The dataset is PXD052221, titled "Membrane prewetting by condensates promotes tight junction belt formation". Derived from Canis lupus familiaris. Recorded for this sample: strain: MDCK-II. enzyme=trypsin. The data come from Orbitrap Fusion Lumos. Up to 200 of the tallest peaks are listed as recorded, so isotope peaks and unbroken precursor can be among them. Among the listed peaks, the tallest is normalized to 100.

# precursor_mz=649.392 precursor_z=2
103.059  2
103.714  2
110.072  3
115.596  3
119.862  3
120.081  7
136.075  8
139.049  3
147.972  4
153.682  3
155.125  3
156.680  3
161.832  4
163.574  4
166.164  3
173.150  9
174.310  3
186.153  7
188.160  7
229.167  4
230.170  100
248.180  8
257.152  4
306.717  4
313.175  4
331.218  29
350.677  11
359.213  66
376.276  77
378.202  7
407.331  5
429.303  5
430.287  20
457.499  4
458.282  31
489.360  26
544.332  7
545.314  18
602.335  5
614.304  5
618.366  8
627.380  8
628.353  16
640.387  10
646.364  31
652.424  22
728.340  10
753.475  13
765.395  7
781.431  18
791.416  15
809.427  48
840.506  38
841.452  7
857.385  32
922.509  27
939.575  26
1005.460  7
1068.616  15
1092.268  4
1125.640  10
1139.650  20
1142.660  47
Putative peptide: (tmt)-EVSTYIK(tmt) (confident)
PTMs: a TMT 6/10/11-plex tag on the N-terminus and a TMT 6/10/11-plex tag on K7; Chemical formula: C54[13C]8H102N10[15N]2O17; Calculated mass: 1296.7695 Da; Observed mass: 1296.769 Da; Order not fixed by the main ion series: none
Assignments: y1 +K(tmt) 376.276; y2 +I 489.360; y3 +Y 652.424; y4 +T 753.475; y5 +S 840.506; y6 +V 939.575; b1 +(tmt)-E 359.213; b2 +V 458.282; b3 +S 545.314; b4 +T 646.364; b5 +Y 809.427; b6 +I 922.509; b4-H2O 628.353; b5-H2O 791.416; a1 331.218; a2 430.287; a4 618.366; a5 781.431; prec-H2O 2+ 640.387; int. TYI 378.202; imm(Y) 136.075; cleaved tag 230.170